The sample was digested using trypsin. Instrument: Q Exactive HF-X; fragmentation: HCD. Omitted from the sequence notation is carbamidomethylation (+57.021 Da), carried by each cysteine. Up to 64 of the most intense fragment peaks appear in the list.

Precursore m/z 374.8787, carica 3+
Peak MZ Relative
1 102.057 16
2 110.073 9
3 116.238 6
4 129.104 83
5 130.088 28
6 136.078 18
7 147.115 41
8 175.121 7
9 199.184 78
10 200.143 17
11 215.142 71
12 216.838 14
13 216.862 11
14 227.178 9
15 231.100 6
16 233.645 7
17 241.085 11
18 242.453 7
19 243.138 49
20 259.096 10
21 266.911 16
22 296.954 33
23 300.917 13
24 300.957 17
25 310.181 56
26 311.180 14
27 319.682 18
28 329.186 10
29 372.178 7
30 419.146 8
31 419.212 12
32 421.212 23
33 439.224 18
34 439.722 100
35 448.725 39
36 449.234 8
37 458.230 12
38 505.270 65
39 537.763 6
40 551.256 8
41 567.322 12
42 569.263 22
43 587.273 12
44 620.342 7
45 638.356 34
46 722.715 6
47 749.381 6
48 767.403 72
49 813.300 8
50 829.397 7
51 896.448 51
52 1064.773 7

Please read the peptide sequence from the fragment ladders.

Since the precursor at m/z 374.8787 has charge 3+, its neutral mass is 1121.614 Da.

y series read C-terminus first; origin at water plus a proton (19.018):
y1 147.115: +128.097 = K
y2 310.181: +163.066 = Y
y3 439.224: +129.043 = E
y4 567.322: +128.098 = K
y5 638.356: +71.034 = A
y6 767.403: +129.047 = E
y7 896.448: +129.045 = E
From the last y ion to the intact peptide (MH+): 226.17 = a gap consistent with L/I + L/I

From these steps alone: <gap 226.17>EEAKEYK.

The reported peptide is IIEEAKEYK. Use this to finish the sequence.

Gap 226.17 -> II (226.168)
Peptide mass: 1121.597 Da (calculated).

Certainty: 99%
Ion assignments:
- E immonium, 102.06
- y1-H2O, 129.10
- y1-NH3, 130.09
- Y immonium, 136.08
- y1, 147.12
- a2, 199.18
- int. AK, 200.14
- int. IE-CO, 215.14
- b2, 227.18
- int. EE-CO, 231.10
- int. EE-H2O, 241.09
- int. IE, 243.14
- int. EE, 259.10
- y2, 310.18
- y5 2+, 319.68
- int. EAK, 329.19
- int. IEE, 372.18
- y3-H2O, 421.21
- y3, 439.22
- y7-H2O 2+, 439.72
- y7 2+, 448.73
- int. EEAK, 458.23
- y8 2+, 505.27
- y4, 567.32
- y5-H2O, 620.34
- y5, 638.36
- y6, 767.40
- y7, 896.45